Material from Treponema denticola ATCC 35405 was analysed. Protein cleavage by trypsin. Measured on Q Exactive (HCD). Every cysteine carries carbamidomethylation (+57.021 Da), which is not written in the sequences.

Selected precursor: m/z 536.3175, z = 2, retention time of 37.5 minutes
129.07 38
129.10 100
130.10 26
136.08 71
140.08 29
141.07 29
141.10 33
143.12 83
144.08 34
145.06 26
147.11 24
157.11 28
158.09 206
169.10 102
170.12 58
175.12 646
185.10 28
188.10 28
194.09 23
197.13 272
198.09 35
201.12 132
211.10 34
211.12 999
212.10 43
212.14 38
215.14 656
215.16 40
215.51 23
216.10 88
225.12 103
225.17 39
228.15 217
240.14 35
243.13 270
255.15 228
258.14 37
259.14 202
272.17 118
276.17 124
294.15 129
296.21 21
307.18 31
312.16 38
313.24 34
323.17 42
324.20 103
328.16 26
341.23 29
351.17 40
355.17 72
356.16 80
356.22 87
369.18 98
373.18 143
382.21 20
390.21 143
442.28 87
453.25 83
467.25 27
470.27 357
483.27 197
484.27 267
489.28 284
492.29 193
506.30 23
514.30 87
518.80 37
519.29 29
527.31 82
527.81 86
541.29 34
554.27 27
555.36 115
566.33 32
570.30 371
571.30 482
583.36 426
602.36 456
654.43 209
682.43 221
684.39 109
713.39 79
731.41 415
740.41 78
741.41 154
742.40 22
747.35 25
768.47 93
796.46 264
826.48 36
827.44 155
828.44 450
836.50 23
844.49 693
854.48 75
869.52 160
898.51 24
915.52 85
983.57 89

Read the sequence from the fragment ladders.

Charge 2+ and m/z 536.3175 put the neutral mass of the precursor at 1070.620 Da.

y series (read from the C-terminus; start 19.018, water plus a proton):
y1 175.12: +156.10 = R
y2 276.17: +101.05 = T
y3 390.21: +114.04 = N
y4 489.28: +99.07 = V
y5 602.36: +113.08 = L/I
y6 731.41: +129.05 = E
y7 844.49: +113.08 = L/I
Beyond the last y ion, up to the whole peptide (MH+): 227.14 = a gap, perhaps A + R, or L/I + N, or Q + V

b fragments, read from the N-terminus, starting with one proton (1.007):
b2 228.15: +227.14 = a gap, perhaps A + R, or L/I + N, or Q + V
b3 341.23: +113.08 = L/I
b4 470.27: +129.04 = E
b5 583.36: +113.09 = L/I
b6 682.43: +99.07 = V
b7 796.46: +114.03 = N
Mass difference, last b ion to MH+ minus H2O: 257.16 = a gap, perhaps E + K, or R + T

Together the steps give {227.14}LELVNTR, with each open stretch written as its mass. L is written for L/I.

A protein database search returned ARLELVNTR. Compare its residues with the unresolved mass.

227.14 = AR (calculated 227.138)
The peptide's calculated mass is 1070.620 Da.

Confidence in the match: near certain
Ion assignments: 157.11: y1-18; 158.09: y1-17; 175.12: y1; 188.10: int(NT-28); 198.09: int(NT-18); 211.12: b2-17; 215.14: int(LE-28); 216.10: int(NT); 225.12: int(LE-18); 228.15: b2; 243.13: int(LE); 259.14: y2-17; 276.17: y2; 313.24: a3; 324.20: b3-17; 341.23: b3; 356.22: int(LEL); 373.18: y3-17; 390.21: y3; 442.28: a4; 453.25: b4-17; 470.27: b4; 489.28: y4; 492.29: y8-17(2+); 527.31: p-18(2+); 527.81: p-17(2+); 555.36: a5; 566.33: b5-17; 583.36: b5; 602.36: y5; 654.43: a6; 682.43: b6; 713.39: y6-18; 731.41: y6; 768.47: a7; 796.46: b7; 826.48: y7-18; 844.49: y7; 983.57: y8-17